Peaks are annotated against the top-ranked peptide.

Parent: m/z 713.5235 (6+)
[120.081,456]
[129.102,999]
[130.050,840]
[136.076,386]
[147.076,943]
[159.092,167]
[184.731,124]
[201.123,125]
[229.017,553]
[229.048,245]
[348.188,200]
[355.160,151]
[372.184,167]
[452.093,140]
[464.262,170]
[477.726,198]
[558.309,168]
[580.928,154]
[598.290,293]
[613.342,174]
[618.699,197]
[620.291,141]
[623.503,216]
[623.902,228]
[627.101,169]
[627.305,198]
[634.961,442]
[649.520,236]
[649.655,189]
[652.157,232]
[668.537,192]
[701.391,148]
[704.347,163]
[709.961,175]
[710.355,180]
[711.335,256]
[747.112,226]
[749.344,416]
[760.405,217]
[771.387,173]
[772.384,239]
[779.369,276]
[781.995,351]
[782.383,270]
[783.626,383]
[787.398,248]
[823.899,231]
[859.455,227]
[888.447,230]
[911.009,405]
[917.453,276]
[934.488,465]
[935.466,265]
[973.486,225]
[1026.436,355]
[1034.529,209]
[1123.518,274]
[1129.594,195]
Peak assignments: y1 = 147.076, y3 = 372.184, y7 = 787.398, y8 = 934.488, b5 = 558.309, b6(2+) = 348.188, b9(2+) = 477.726, b17(3+) = 634.961, b20(2+) = 1123.518, b20(3+) = 749.344, y1-NH3 = 130.050, y3-NH3 = 355.160, y8-NH3 = 917.453, y10-NH3 = 1129.594, imm(F) = 120.081, imm(Y) = 136.076
ID: KAC(cam)VVHGSDLKDM(ox)TSEQLDDILKYHTEIVFARTSPQQ
Confidence in the match: 0.90
Precursor mass error: +0.8 ppm
Matched intensity: 36%
Bonds covered: 9 of 36
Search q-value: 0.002
Protein match: Sodium/potassium-transporting ATPase subunit alpha-1 (ATP1A1, P05023)
Protein positions: 661-697
Organism: Homo sapiens
Measured neutral mass: 4275.097 Da

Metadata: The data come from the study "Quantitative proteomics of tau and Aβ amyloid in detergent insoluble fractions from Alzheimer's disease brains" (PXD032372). The sample under study is from Homo sapiens. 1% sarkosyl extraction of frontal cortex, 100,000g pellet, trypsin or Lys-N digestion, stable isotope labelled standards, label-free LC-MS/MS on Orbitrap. Recorded for this sample: material: frontal cortex; clinical group: Alzheimer's disease. Proteolysis: Lys-N. Run on Orbitrap Eclipse, fragmented with HCD.